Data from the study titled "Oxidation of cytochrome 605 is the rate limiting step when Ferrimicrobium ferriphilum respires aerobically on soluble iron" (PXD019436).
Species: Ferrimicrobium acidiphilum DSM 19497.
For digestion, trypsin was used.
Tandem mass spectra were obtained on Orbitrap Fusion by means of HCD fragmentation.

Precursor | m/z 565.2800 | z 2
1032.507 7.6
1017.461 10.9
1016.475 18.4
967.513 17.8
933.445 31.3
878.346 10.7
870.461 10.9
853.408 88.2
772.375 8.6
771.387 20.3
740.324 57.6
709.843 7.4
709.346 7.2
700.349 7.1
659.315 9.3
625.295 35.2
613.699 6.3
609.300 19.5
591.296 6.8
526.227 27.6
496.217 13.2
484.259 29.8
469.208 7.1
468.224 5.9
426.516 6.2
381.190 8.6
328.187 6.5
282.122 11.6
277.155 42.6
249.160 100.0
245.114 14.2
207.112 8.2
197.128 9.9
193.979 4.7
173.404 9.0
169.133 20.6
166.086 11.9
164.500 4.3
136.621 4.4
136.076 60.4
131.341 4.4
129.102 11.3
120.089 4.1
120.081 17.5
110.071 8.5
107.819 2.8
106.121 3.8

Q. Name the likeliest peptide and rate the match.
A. LYLDVGSHPE
Estimated confidence: 0.99

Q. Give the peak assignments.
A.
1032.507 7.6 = unassigned
1017.461 10.9 = unassigned
1016.475 18.4 = y9
967.513 17.8 = unassigned
933.445 31.3 = unassigned
878.346 10.7 = unassigned
870.461 10.9 = unassigned
853.408 88.2 = y8
772.375 8.6 = unassigned
771.387 20.3 = unassigned
740.324 57.6 = y7
709.843 7.4 = unassigned
709.346 7.2 = unassigned
700.349 7.1 = unassigned
659.315 9.3 = unassigned
625.295 35.2 = y6
613.699 6.3 = unassigned
609.300 19.5 = unassigned
591.296 6.8 = unassigned
526.227 27.6 = y5
496.217 13.2 = unassigned
484.259 29.8 = unassigned
469.208 7.1 = y4
468.224 5.9 = unassigned
426.516 6.2 = unassigned
381.190 8.6 = internal VGSH
328.187 6.5 = internal LDV
282.122 11.6 = internal GSH
277.155 42.6 = b2
249.160 100.0 = a2
245.114 14.2 = y2
207.112 8.2 = unassigned
197.128 9.9 = unassigned
193.979 4.7 = unassigned
173.404 9.0 = unassigned
169.133 20.6 = unassigned
166.086 11.9 = unassigned
164.500 4.3 = unassigned
136.621 4.4 = unassigned
136.076 60.4 = imm. Y
131.341 4.4 = unassigned
129.102 11.3 = unassigned
120.089 4.1 = unassigned
120.081 17.5 = unassigned
110.071 8.5 = imm. H
107.819 2.8 = unassigned
106.121 3.8 = unassigned

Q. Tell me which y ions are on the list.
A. y2, y4, y5, y6, y7, y8 and y9.

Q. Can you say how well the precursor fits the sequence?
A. +0.3 ppm, based on a calculated m/z of 565.2798.